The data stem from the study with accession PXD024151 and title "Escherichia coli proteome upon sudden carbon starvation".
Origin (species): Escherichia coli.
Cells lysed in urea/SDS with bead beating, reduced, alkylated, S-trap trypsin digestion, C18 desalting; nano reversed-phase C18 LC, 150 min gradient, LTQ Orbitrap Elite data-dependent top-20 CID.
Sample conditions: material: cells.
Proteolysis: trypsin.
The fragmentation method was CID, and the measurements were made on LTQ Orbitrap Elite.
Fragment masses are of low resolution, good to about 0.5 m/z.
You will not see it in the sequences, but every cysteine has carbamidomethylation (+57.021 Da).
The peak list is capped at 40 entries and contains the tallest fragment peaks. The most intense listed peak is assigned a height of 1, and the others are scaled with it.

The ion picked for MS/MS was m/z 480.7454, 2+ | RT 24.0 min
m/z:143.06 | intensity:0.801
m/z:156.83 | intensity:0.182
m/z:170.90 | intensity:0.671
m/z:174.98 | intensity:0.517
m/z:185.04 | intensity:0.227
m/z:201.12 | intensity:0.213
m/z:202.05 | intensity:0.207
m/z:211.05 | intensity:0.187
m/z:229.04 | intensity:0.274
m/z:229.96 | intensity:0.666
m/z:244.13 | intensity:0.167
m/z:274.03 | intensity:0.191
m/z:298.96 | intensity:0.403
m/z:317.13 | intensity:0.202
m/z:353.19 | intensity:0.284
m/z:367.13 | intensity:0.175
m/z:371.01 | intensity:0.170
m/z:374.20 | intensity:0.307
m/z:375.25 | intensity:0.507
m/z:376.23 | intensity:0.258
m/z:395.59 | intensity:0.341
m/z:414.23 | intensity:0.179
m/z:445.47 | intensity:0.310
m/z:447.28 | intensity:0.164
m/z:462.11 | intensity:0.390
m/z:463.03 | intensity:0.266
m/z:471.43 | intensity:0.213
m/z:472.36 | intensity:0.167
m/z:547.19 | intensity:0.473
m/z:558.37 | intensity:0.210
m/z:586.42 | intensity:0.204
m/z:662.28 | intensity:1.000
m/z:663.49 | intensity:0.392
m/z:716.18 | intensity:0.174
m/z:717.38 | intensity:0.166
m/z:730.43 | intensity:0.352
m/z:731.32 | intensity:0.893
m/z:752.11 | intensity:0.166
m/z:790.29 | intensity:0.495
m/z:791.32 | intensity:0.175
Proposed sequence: GIQDGDTVR
Confidence: confident
Modifications: none
Theoretical neutral mass: 959.4672 Da
Error: +9.4 ppm
Matched intensity: 43%
Organism: Escherichia coli
Precursor neutral mass: 959.476 Da
Stretches of unproven order: G1-I2, G5-D6
Fragment ions:
m/z:143.06 | intensity:0.801 | annotation:a2
m/z:156.83 | intensity:0.182 | annotation:?
m/z:170.90 | intensity:0.671 | annotation:b2
m/z:174.98 | intensity:0.517 | annotation:y1
m/z:185.04 | intensity:0.227 | annotation:?
m/z:201.12 | intensity:0.213 | annotation:?
m/z:202.05 | intensity:0.207 | annotation:?
m/z:211.05 | intensity:0.187 | annotation:?
m/z:229.04 | intensity:0.274 | annotation:?
m/z:229.96 | intensity:0.666 | annotation:?
m/z:244.13 | intensity:0.167 | annotation:?
m/z:274.03 | intensity:0.191 | annotation:y2
m/z:298.96 | intensity:0.403 | annotation:b3
m/z:317.13 | intensity:0.202 | annotation:?
m/z:353.19 | intensity:0.284 | annotation:?
m/z:367.13 | intensity:0.175 | annotation:?
m/z:371.01 | intensity:0.170 | annotation:?
m/z:374.20 | intensity:0.307 | annotation:?
m/z:375.25 | intensity:0.507 | annotation:y3
m/z:376.23 | intensity:0.258 | annotation:?
m/z:395.59 | intensity:0.341 | annotation:y7 2+
m/z:414.23 | intensity:0.179 | annotation:b4
m/z:445.47 | intensity:0.310 | annotation:?
m/z:447.28 | intensity:0.164 | annotation:?
m/z:462.11 | intensity:0.390 | annotation:?
m/z:463.03 | intensity:0.266 | annotation:?
m/z:471.43 | intensity:0.213 | annotation:?
m/z:472.36 | intensity:0.167 | annotation:?
m/z:547.19 | intensity:0.473 | annotation:y5
m/z:558.37 | intensity:0.210 | annotation:?
m/z:586.42 | intensity:0.204 | annotation:?
m/z:662.28 | intensity:1.000 | annotation:y6
m/z:663.49 | intensity:0.392 | annotation:?
m/z:716.18 | intensity:0.174 | annotation:?
m/z:717.38 | intensity:0.166 | annotation:?
m/z:730.43 | intensity:0.352 | annotation:?
m/z:731.32 | intensity:0.893 | annotation:?
m/z:752.11 | intensity:0.166 | annotation:?
m/z:790.29 | intensity:0.495 | annotation:y7
m/z:791.32 | intensity:0.175 | annotation:y7 isotope